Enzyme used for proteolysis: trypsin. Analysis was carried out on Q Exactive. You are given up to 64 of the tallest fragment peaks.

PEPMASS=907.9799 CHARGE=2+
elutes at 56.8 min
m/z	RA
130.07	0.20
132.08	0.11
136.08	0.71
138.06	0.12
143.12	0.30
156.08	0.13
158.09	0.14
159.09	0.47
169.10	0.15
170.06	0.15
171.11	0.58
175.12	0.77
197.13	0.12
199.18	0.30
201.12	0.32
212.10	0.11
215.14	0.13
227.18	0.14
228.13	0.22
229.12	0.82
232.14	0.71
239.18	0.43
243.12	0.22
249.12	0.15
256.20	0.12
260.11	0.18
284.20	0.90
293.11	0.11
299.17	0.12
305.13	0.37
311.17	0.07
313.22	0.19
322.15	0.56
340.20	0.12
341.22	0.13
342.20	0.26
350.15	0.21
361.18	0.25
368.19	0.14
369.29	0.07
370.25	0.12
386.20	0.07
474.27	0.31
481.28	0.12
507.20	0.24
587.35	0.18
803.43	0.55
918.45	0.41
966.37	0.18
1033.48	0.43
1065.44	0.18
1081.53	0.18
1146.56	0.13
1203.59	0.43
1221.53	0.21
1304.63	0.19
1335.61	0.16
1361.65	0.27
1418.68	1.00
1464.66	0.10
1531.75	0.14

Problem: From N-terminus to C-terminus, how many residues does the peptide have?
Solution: Its length is 18 residues.

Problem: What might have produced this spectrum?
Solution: IGIIGGTGLDDSEILEGR - 0.99

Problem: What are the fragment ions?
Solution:
a(2) 143.12
y(1)-17 158.09
b(2) 171.11
y(1) 175.12
internal-II-28 199.18
internal-LD-28 201.12
internal-II 227.18
internal-IGG 228.13
internal-LD 229.12
y(2) 232.14
a(3) 256.20
b(3) 284.20
internal-GIIG 341.22
y(3) 361.18
y(4) 474.27
y(5) 587.35
y(7) 803.43
y(8) 918.45
y(9) 1033.48
y(10) 1146.56
y(11) 1203.59
y(12) 1304.63
y(13) 1361.65
y(14) 1418.68
y(15) 1531.75
Probable second peptide in the scan: WYQIGVVSWGEGC(+57.02)DR, 2+, precursor 906.41. Ions: b(2) 350.15, y(4) 507.20, y(8) 966.37, y(9) 1065.44, y(11) 1221.53